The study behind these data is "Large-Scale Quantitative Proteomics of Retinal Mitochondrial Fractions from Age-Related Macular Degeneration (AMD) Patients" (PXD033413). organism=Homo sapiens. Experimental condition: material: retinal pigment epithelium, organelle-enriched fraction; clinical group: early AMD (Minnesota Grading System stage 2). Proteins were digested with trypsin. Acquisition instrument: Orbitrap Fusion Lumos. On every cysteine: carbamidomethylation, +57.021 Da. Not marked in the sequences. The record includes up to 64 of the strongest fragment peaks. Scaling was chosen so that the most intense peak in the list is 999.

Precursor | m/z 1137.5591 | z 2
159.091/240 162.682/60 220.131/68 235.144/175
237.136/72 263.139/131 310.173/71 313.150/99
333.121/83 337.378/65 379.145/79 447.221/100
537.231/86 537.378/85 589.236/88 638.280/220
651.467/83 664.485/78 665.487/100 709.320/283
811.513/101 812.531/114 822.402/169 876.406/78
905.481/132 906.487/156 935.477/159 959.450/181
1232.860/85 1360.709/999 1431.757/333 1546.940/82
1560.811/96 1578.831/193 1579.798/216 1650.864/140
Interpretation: YVTTCAFAPNTLLLATGSMDK (prob. 90%)
Modifications: only the fixed ones; Formula: C100H160N24O32S2; Error: -1.6 ppm; Bonds covered: 9 of 20; From protein: WD repeat, SAM and U-box domain-containing protein 1 (WDSUB1, Q8N9V3); Protein's organism: Homo sapiens; Precursor neutral mass: 2273.104 Da; Residues the ladder does not order: Y1-V2, T3-A6, P9-L12, G17-K21
Matched peaks: y5 = 537.231 | y6 = 638.280 | y7 = 709.320 | y8 = 822.402 | y9 = 935.477 | y13 = 1360.709 | y14 = 1431.757 | y15 = 1578.831 | b2 = 263.139 | y15-H2O = 1560.811 | b4-H2O = 447.221 | a2 = 235.144 | internal-PNT = 313.150 | internal-TCA = 333.121 | internal-CAF = 379.145